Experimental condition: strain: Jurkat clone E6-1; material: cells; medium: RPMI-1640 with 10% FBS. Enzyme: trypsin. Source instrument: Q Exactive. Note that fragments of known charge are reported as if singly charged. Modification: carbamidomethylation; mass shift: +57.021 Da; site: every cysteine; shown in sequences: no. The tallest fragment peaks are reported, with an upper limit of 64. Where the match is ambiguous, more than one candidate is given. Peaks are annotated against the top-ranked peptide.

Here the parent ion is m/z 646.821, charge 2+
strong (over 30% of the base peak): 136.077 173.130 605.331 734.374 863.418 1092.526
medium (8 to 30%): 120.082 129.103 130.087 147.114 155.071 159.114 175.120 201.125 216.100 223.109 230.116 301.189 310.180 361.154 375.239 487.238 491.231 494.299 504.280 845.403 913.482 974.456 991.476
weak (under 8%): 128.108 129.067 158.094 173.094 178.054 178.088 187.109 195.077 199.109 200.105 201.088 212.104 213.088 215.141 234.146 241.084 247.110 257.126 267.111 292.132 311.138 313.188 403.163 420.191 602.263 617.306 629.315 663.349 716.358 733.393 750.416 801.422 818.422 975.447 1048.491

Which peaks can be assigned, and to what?
175.120 y1, 375.239 y3, 504.280 y4, 605.331 y5, 734.374 y6, 863.418 y7, 991.476 y8, 1092.526 y9, 201.125 b2, 158.094 y1-17, 716.358 y6-18, 845.403 y7-18, 974.456 y8-17, 487.238 y8-18^2, 173.130 a2, 212.104 int. TQ-18, 215.141 int. IT, 230.116 int. TQ

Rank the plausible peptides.
1. SITQEETESLR: secure, 99%

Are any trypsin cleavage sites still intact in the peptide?
Zero.

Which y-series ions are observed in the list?
y1, y3, y4, y5, y6, y7, y8 and y9.